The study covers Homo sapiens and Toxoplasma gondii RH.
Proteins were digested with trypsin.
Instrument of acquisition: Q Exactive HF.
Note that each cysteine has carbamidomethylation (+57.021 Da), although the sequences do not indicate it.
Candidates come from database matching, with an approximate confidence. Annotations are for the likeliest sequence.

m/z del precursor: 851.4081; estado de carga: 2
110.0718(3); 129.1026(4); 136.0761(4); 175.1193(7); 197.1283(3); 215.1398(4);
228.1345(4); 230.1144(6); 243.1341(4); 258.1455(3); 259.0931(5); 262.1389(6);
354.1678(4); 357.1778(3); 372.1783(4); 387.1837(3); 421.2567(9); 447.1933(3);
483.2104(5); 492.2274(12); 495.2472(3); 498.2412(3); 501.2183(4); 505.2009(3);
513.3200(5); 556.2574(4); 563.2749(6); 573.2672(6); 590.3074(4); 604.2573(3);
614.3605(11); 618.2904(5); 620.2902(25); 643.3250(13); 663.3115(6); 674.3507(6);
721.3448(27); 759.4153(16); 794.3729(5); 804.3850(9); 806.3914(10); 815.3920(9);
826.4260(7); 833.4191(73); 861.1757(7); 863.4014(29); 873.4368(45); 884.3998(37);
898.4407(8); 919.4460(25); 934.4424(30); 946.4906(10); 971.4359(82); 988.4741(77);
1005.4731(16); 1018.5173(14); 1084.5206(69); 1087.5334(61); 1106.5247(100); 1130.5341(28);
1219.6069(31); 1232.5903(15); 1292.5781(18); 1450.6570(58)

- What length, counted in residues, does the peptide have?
  The peptide has 15 residues.

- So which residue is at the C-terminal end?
  The residue is lysine (K).

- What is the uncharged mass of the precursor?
  1700.802 Da. Working: subtract the proton mass 1.00728 from the m/z, then multiply by 2.

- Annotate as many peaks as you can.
  y1-H2O	129.10
Imm-Y	136.08
b2	228.13
y2-H2O	258.15
b3	357.18
y3-H2O	387.18
y4	492.23
y5	563.27
b5	618.29
y6	620.29
y7	721.34
y8	884.40
y9	971.44
y10	1084.52

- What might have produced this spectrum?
  INENFLSYTGASEEK, very strong
Apparently also in the isolation window: TQESCGEGLHGTGETAAGYSFFSR (3+, m/z 850.37): y1 175.12, b2 230.11, y5 643.33, y6 806.39, y7 863.40, y8 934.44, y10 1106.52, y14 1450.66